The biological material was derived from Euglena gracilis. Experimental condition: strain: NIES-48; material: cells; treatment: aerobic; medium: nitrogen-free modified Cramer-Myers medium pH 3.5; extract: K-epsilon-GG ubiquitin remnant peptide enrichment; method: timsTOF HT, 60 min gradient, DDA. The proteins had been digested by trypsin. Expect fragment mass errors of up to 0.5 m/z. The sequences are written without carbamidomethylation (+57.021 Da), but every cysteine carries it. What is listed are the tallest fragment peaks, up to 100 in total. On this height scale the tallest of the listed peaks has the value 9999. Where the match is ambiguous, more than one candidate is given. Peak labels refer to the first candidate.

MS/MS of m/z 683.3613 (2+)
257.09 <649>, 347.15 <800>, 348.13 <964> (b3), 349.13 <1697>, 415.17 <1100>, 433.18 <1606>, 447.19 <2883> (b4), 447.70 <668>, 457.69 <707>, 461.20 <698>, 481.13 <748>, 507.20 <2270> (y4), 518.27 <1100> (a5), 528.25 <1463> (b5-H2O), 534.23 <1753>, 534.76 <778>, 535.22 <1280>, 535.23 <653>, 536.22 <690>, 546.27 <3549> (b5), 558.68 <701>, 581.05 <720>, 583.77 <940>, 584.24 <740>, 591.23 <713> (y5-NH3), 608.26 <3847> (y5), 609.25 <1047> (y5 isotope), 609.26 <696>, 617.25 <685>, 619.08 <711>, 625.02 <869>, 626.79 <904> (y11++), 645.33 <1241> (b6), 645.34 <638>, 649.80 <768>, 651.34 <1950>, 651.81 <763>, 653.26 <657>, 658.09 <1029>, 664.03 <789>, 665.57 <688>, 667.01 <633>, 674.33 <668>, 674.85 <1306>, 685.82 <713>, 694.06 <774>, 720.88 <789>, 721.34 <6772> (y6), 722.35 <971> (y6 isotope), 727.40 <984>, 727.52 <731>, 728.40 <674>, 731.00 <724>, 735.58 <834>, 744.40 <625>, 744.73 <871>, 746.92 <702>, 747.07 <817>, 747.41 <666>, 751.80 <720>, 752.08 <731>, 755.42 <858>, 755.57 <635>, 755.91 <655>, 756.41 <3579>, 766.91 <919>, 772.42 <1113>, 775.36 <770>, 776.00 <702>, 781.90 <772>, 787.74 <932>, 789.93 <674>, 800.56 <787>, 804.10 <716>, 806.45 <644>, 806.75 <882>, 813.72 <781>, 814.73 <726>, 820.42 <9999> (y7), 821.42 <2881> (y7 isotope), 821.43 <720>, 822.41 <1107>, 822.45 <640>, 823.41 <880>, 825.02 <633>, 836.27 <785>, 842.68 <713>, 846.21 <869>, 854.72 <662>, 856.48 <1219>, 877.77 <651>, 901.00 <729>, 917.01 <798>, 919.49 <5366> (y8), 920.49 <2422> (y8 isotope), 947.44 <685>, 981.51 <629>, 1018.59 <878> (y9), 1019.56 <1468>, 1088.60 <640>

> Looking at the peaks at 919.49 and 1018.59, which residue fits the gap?
The spacing of 99.10 matches valine (V), whose residue mass is 99.07.

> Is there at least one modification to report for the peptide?
The answer is yes: oxidation on M3 and oxidation on M10.

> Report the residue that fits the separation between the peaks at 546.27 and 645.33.
Taking the difference yields 99.06, in agreement with valine (V), residue mass 99.07.

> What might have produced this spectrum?
LSM(+15.99)VVVLTAM(+15.99)NR (confidence 99%)

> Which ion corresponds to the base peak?
Assignment for m/z 820.42: y7, i.e. the last 7 residues (VLTAMNR), charge 1+.

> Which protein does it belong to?
Amine oxidase (crtP2, A0A455R3Z4), residues 391 to 402.